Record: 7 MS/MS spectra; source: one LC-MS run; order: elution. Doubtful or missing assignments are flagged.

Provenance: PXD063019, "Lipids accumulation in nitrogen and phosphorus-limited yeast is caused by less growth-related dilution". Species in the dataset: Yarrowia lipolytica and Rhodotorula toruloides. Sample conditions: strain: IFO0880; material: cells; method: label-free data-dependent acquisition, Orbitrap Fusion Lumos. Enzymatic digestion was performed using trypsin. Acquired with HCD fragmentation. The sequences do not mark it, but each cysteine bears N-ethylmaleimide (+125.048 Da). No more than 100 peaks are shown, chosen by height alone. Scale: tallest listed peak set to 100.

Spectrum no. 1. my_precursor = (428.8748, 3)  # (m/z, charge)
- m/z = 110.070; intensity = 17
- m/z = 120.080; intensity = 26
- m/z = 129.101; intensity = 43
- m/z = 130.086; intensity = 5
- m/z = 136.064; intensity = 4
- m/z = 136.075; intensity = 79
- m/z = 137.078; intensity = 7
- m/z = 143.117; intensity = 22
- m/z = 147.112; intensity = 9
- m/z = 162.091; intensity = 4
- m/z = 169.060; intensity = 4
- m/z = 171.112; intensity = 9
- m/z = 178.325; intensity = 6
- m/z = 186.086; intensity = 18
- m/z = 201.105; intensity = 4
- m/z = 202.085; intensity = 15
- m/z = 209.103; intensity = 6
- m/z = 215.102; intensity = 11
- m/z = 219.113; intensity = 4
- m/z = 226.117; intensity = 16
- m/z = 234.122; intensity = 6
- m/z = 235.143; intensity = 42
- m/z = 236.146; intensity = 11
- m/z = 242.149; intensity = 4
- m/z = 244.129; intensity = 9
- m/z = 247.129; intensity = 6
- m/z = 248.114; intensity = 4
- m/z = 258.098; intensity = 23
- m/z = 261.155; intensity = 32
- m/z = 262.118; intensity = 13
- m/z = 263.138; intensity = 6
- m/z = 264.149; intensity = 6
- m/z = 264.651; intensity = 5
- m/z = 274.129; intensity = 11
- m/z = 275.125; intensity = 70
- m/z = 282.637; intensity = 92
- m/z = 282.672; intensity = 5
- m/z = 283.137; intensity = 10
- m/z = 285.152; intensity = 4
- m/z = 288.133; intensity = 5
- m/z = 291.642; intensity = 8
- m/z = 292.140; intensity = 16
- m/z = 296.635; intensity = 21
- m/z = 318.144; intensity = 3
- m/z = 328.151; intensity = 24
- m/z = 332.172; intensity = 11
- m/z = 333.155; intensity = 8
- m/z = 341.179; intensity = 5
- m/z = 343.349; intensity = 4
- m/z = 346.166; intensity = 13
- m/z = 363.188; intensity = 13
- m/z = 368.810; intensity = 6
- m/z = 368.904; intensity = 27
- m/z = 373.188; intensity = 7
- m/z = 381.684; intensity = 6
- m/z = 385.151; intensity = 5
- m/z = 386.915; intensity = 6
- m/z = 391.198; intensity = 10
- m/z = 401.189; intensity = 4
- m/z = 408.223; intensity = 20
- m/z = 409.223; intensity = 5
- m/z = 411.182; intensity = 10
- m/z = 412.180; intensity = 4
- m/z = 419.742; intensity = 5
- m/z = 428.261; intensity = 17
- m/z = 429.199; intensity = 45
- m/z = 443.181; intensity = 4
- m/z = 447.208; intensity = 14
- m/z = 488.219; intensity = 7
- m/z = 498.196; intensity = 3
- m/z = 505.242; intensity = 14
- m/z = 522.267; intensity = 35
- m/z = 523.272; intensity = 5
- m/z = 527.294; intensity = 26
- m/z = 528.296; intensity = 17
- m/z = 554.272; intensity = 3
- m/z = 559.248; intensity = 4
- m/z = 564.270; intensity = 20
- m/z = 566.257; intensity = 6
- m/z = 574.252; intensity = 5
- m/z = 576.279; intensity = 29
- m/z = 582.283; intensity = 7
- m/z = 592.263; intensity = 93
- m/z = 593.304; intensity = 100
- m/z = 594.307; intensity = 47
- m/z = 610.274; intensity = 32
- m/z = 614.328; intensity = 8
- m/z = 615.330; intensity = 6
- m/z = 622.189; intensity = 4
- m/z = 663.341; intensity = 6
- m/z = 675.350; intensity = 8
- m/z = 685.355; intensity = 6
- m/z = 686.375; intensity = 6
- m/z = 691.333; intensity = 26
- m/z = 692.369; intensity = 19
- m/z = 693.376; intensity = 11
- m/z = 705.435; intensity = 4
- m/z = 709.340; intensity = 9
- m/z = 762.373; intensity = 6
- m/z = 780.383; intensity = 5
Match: HHATYVAN(-nh3)FNK (confidence 70%)
Fragment annotation: y1 +K 147.112, y2 +N 261.155, y3 +F 408.223, y4 +N(-nh3) 505.242, y5 +A 576.279, y6 +V 675.350, b2 +HH 275.125, b3 +A 346.166, b4 +T 447.208, b5 +Y 610.274, b6 +V 709.340, b7 +A 780.383, y1-H2O 129.101, y1-NH3 130.086, y2-NH3 244.129, y3-NH3 391.198, y4-NH3 488.219, y5-NH3 559.248, b3-H2O 328.151, b4-H2O^2 215.102, b5-H2O 592.263, b5-H2O^2 296.635, b6-H2O 691.333, b7-H2O 762.373, b7-H2O^2 381.684, a2 247.129, internal VA-CO 143.117, internal AN(-nh3) 169.060, internal VA 171.112, internal HA 209.103, internal FN-CO 234.122, internal YV-CO 235.143, internal FN 262.118, internal YV 263.138, immonium H 110.070, immonium F 120.080, immonium Y 136.075, immonium Y isotope 137.078, internal YV-CO isotope 236.146, y3 isotope 409.223

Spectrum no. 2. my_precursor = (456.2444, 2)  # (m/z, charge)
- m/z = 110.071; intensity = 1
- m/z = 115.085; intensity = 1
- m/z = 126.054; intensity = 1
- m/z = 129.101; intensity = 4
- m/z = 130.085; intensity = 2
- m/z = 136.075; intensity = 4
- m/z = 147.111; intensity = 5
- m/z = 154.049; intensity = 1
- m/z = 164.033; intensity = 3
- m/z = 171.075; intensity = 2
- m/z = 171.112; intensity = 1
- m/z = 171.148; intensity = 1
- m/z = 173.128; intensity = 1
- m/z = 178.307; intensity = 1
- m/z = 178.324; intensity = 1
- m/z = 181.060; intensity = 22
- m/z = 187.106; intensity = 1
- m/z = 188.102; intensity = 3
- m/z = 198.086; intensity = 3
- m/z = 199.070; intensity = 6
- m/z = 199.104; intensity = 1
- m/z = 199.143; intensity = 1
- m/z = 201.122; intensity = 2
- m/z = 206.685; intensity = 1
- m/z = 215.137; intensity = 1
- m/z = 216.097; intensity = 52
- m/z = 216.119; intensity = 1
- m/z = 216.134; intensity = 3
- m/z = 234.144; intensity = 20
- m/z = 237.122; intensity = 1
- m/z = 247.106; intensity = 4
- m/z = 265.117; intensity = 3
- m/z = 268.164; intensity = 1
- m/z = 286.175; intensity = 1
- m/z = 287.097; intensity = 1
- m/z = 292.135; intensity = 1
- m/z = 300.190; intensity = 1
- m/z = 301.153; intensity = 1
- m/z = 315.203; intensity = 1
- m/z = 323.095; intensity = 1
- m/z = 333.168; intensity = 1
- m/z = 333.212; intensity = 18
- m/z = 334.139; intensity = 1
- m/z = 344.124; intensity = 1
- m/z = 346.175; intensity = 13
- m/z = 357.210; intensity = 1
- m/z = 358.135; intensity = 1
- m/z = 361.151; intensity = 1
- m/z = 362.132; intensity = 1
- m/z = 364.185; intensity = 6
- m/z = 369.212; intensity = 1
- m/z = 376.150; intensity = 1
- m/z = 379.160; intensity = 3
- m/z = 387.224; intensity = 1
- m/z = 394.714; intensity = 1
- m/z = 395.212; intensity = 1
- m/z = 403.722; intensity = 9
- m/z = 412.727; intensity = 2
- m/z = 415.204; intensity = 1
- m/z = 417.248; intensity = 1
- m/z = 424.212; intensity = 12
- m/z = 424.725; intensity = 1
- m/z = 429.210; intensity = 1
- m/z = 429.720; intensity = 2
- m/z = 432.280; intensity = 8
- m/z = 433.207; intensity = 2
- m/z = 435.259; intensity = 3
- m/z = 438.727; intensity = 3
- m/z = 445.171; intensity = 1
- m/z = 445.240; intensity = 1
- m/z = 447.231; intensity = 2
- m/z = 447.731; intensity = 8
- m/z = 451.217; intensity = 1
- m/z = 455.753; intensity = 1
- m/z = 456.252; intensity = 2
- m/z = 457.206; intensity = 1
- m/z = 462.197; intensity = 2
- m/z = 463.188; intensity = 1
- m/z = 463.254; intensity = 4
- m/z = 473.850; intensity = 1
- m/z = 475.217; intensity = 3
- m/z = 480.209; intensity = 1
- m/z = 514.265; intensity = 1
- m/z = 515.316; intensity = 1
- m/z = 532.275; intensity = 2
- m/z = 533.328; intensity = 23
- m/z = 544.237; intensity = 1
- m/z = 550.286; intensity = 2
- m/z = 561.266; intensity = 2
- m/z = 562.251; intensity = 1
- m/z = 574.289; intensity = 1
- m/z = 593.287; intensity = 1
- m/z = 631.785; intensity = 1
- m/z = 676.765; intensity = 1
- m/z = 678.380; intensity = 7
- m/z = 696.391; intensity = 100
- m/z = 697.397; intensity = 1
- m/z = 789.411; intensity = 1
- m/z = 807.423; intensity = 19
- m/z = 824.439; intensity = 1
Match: SQYTVVSK (confidence 99%)
Fragment annotation: y1 +K 147.111, y2 +S 234.144, y3 +V 333.212, y4 +V 432.280, y5 +T 533.328, y6 +Y 696.391, y7^2 +Q 412.727, b2 +SQ 216.097, b3 +Y 379.160, b4 +T 480.209, y1-H2O 129.101, y1-NH3 130.085, y2-H2O 216.134, y3-H2O 315.203, y5-H2O 515.316, y6-H2O 678.380, y7-NH3 807.423, y7-H2O^2 403.722, b2-H2O 198.086, b2-NH3 199.070, b3-H2O 361.151, b3-NH3 362.132, b4-H2O 462.197, b5-H2O 561.266, b5-NH3 562.251, a2 188.102, p-NH3^2 447.731, internal VV-CO 171.148, internal TV-CO 173.128, internal VS 187.106, internal VV 199.143, internal TV 201.122, internal YT-CO 237.122, internal YT-H2O 247.106, internal YT 265.117, internal VVS-H2O 268.164, internal VVS 286.175, internal TVV 300.190, internal YTV-H2O 346.175, internal YTV 364.185, internal TVVS 387.224, internal YTVV 463.254, immonium Y 136.075, y6 isotope 697.397

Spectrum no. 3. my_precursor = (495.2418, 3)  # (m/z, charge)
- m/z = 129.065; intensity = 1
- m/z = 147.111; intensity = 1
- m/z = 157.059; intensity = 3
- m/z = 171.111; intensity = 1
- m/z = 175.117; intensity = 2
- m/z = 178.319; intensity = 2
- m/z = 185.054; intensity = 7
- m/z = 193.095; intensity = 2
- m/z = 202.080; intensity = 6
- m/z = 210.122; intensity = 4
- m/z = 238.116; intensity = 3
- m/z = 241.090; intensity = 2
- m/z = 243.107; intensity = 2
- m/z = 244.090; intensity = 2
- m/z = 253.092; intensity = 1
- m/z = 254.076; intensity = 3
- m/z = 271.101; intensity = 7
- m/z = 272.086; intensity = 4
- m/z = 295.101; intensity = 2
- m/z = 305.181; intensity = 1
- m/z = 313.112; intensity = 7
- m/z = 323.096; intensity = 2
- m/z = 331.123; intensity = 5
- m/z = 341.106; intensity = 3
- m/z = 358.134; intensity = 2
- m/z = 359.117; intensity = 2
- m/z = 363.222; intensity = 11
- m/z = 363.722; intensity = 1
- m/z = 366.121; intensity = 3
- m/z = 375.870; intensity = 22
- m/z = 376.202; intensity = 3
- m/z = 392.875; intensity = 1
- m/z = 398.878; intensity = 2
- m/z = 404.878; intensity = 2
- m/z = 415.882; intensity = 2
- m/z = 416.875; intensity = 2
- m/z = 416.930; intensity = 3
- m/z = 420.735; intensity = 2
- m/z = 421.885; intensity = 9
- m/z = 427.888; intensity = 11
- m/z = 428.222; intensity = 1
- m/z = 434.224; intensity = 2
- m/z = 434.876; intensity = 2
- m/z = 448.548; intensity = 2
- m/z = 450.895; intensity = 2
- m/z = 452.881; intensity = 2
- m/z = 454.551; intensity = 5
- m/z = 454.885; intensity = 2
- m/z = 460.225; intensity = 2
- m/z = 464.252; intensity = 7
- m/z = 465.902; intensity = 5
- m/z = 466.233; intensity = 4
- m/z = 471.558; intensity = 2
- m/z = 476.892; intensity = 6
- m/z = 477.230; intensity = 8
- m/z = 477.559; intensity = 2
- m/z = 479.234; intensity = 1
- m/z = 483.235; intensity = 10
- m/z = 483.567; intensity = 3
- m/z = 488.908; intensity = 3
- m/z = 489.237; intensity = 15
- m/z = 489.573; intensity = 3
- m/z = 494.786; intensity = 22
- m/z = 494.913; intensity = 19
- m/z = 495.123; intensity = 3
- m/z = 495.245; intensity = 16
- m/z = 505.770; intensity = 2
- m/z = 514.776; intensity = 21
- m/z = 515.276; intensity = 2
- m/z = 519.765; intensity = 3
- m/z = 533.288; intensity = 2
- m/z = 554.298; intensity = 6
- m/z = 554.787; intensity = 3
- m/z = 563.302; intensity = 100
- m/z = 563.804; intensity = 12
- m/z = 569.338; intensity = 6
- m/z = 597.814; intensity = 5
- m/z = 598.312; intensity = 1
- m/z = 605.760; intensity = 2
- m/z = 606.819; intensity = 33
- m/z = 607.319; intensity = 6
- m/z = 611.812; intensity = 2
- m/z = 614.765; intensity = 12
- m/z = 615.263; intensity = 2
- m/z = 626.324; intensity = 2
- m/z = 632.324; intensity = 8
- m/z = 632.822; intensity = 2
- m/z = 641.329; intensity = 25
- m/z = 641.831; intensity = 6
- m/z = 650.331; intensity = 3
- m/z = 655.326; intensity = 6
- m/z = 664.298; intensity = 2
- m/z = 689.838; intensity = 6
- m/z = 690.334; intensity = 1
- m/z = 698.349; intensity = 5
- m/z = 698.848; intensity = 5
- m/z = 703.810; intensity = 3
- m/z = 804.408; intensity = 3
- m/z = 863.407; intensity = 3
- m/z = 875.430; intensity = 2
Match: SN(-nh3)SSPTSDRPPLSR (confidence 70%)
Fragment annotation: y1 +R 175.117, y5 569.338, y6^2 +R 363.222, y7^2 +D 420.735, y8^2 +S 464.252, y9^2 +T 514.776, y10^2 +P 563.302, y11^2 +S 606.819, y11^3 404.878, y12^2 +S 650.331, y13^3 +N(-nh3) 466.233, b2 +SN(-nh3) 185.054, b3 +S 272.086, b4 +S 359.117, y9-H2O^2 505.770, y10-H2O^2 554.298, y10-NH3^2 554.787, y11-H2O^2 597.814, y12-H2O^2 641.329, y13-H2O^2 689.838, b3-H2O 254.076, b4-H2O 341.106, a2 157.059, a3 244.090, a4 331.123, p-H2O^3 489.237, y6^2 isotope 363.722, p-H2O^3 isotope 489.573, y9^2 isotope 515.276, y10^2 isotope 563.804, y11-H2O^2 isotope 598.312, y11^2 isotope 607.319, y12-H2O^2 isotope 641.831, y13-H2O^2 isotope 690.334

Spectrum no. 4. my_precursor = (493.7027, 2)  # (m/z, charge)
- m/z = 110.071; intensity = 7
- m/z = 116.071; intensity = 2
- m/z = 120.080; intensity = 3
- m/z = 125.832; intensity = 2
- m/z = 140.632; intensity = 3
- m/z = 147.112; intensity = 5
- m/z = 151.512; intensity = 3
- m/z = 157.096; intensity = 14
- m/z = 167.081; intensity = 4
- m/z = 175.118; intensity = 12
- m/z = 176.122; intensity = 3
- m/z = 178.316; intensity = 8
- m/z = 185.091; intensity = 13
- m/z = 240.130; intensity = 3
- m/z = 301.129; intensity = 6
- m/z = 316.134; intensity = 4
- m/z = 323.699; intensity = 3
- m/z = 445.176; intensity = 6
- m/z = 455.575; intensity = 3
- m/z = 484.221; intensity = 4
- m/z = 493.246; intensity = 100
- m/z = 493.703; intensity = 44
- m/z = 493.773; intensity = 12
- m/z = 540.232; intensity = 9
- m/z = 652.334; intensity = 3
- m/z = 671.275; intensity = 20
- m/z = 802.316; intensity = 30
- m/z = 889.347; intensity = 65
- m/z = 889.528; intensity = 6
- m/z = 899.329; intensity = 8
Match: PSMMCHR (confidence 99%)
Fragment annotation: y1 +R 175.118, y3 +CH 540.232, y4 +M 671.275, y5 +M 802.316, y6 +S 889.347, y6^2 445.176, b2 +PS 185.091, b3 +M 316.134, b2-H2O 167.081, a2 157.096, p^2 493.703, immonium H 110.071, y1 isotope 176.122

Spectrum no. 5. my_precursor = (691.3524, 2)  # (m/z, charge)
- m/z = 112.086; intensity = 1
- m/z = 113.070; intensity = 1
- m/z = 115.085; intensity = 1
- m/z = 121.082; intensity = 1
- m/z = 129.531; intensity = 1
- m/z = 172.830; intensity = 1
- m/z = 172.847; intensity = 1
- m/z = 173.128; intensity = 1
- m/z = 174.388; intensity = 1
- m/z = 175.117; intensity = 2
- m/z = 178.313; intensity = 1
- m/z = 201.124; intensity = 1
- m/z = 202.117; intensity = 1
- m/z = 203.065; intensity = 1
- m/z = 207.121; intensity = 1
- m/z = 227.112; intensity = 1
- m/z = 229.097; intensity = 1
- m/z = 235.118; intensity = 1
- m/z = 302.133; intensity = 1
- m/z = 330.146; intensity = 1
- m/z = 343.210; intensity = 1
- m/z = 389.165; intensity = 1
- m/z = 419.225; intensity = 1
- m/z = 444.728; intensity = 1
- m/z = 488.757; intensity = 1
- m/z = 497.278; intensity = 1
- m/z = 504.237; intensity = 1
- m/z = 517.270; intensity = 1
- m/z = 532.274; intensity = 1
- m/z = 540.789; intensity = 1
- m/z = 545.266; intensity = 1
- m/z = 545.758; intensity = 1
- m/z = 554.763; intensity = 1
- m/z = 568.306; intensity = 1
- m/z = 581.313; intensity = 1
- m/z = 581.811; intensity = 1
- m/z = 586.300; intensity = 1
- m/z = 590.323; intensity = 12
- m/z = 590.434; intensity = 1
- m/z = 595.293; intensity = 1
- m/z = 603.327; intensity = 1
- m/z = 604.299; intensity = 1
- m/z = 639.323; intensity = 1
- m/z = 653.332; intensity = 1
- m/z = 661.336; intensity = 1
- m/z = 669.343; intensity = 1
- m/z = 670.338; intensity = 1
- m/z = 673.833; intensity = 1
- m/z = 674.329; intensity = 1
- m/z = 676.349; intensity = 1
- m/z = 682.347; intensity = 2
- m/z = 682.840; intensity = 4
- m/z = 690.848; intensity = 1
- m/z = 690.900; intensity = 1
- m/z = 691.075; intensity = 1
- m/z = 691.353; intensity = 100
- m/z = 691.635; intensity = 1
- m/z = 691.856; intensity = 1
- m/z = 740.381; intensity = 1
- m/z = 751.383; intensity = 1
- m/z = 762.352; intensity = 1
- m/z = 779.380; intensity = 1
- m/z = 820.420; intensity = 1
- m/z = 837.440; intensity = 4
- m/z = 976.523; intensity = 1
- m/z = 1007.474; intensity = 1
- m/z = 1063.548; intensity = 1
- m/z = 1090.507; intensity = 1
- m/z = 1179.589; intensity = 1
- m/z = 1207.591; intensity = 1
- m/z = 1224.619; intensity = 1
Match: SDVSRPHPMTVR (confidence 99%)
Fragment annotation: y1 +R 175.117, y5 603.327, y6 +H 740.381, y7 +P 837.440, y7^2 419.225, y8^2 +R 497.278, y9^2 +S 540.789, y10^2 +V 590.323, b2 +SD 203.065, b3 +V 302.133, b4 +S 389.165, b5 +R 545.266, b7 +PH 779.380, b9 +PM 1007.474, b9^2 504.237, b10^2 +T 554.763, b11 +V 1207.591, b11^2 604.299, y5-NH3 586.300, y7-NH3 820.420, y8-NH3 976.523, y8-NH3^2 488.757, y9-NH3 1063.548, y9-NH3^2 532.274, y10-H2O^2 581.313, y10-NH3^2 581.811, y11-NH3^2 639.323, b7-NH3 762.352, b10-H2O 1090.507, b10-H2O^2 545.758, b11-H2O^2 595.293, a5 517.270, a7 751.383, a11 1179.589, p-H2O^2 682.347, p-NH3^2 682.840, p^2 691.353, internal TV-CO 173.128, internal TV 201.124, internal PH 235.118, internal PMT 330.146, internal VSR 343.210, immonium R-NH3 112.086, p^2 isotope 691.856

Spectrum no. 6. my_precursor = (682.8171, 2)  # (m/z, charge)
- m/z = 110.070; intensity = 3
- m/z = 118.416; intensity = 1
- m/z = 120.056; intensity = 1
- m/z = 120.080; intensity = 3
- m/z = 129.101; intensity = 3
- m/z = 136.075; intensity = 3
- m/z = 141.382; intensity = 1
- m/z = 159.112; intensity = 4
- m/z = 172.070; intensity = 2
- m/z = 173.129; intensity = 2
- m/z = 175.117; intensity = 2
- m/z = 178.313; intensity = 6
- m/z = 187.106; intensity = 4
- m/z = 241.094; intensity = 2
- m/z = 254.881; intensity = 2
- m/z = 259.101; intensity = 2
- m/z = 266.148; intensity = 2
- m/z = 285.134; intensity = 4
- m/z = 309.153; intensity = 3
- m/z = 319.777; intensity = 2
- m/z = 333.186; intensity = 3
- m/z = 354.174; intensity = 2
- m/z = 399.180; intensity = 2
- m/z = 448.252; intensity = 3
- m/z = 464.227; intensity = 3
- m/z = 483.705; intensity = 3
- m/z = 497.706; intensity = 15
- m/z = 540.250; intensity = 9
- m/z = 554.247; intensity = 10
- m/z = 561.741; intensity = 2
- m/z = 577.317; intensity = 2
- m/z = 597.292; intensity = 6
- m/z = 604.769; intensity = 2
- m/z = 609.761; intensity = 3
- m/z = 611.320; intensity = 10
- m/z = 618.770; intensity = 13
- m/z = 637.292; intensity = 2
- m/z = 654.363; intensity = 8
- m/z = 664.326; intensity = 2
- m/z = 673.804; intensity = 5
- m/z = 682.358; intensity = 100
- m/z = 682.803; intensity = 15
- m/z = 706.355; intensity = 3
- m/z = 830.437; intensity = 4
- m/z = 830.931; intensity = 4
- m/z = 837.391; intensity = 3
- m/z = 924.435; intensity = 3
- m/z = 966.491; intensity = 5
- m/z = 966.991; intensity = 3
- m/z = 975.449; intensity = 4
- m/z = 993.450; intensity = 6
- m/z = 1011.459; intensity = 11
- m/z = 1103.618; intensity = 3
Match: GNSIS(-h2o)SMELMASR (confidence 80%)
Fragment annotation: y1 +R 175.117, y3 +AS 333.186, y4 +M 464.227, y5 +L 577.317, y6 +E 706.355, y7 +M 837.391, y8 +S 924.435, y9 +S(-h2o) 993.450, y11^2 +SI 597.292, b2 +GN 172.070, b3 +S 259.101, y9-H2O 975.449, b3-H2O 241.094, b4-H2O 354.174, p-H2O^2 673.804

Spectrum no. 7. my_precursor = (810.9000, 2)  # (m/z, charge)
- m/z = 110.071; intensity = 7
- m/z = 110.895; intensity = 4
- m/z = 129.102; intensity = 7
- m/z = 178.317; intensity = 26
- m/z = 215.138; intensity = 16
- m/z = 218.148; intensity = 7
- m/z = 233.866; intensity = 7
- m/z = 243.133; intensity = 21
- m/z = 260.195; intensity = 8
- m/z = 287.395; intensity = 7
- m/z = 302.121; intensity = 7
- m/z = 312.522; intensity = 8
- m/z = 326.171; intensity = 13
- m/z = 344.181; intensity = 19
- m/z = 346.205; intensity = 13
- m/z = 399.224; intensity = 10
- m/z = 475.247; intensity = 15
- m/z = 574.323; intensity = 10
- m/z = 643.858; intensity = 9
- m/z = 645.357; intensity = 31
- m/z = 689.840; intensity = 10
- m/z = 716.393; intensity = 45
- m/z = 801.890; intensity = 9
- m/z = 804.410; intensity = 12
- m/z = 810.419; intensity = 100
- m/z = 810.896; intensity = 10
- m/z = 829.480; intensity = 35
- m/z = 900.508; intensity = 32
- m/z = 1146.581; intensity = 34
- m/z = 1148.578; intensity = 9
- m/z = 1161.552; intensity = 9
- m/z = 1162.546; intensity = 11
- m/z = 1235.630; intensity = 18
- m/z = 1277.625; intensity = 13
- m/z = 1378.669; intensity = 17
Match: LETM(ox)CALAAVEGAAK at M+2 (confidence 99%)
Fragment annotation: y2 +AK 218.148, y4 +GA 346.205, y5 +E 475.247, y6 +V 574.323, y7 +A 645.357, y8 +A 716.393, y9 +L 829.480, y10 +A 900.508, b2 +LE 243.133, b3 +T 344.181, y1-H2O 129.102, b3-H2O 326.171, a2 215.138